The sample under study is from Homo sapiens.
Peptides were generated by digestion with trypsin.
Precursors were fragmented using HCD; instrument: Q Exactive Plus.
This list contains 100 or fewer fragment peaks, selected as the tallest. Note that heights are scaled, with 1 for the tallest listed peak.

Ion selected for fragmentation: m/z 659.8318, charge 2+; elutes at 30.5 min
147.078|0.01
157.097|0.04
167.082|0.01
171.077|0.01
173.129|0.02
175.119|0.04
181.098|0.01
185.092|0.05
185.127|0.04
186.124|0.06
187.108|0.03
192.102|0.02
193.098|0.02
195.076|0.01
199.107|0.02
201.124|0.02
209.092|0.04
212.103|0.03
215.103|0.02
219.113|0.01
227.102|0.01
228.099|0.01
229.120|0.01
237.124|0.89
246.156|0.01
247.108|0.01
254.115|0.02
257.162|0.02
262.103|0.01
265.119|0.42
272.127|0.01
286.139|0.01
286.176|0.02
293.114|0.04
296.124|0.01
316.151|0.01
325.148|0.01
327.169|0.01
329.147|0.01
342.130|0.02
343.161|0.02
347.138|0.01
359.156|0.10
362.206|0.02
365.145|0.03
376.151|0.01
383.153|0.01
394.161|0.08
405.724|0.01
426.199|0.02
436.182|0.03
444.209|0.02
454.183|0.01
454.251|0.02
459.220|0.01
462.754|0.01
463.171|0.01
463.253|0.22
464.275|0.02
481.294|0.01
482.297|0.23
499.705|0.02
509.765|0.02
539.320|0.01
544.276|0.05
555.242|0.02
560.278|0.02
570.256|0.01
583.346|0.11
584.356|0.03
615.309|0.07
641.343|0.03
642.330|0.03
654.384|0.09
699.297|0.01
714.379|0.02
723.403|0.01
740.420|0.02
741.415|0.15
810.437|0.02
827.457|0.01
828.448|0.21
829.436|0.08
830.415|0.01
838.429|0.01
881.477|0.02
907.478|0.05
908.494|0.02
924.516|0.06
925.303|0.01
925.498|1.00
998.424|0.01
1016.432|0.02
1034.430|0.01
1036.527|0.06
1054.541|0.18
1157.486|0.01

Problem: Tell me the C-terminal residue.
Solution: It is arginine (R).

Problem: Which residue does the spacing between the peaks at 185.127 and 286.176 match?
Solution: Gap: 101.049 | Match: threonine (T) | Residue mass: 101.048

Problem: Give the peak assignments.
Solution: internal PS-CO = 157.097, internal PS-H2O = 167.082, internal VT-CO = 173.129, internal TP-H2O = 181.098, internal PS = 185.092, y_1+ = 185.127, internal TP = 199.107, internal VT = 201.124, internal EP-H2O = 209.092, internal EP = 227.102, a_2+ = 237.124, b_2-H2O+ = 247.108, b_2+ = 265.119, y_2+ = 286.176, internal YE = 293.114, internal PSSA = 343.161, y_7-H2O++ = 362.206, b_3-H2O+ = 376.151, b_3+ = 394.161, y_8-H2O++ = 405.724, internal PSSAT = 444.209, y_9-H2O++ = 454.251, y_9++ = 463.253, y_4+ = 482.297, y_5+ = 583.346, y_6+ = 654.384, y_7-H2O+ = 723.403, y_7+ = 741.415, y_8-H2O+ = 810.437, y_8+ = 828.448, y_9+ = 925.498, y_10-H2O+ = 1036.527, y_10+ = 1054.541

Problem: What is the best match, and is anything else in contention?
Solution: TYEPSSATPVTR[+10.0083]
Confidence in the match: very high, 99%

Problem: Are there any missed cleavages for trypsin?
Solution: No.

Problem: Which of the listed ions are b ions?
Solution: b2 and b3.

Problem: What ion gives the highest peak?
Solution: Ion y_9+ is the peak at m/z 925.498: the last 9 residues (PSSATPVTR), charge 1+.

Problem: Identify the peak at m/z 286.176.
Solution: m/z 286.176 is labelled y_2+, which refers to the last 2 residues (TR), charge 1+.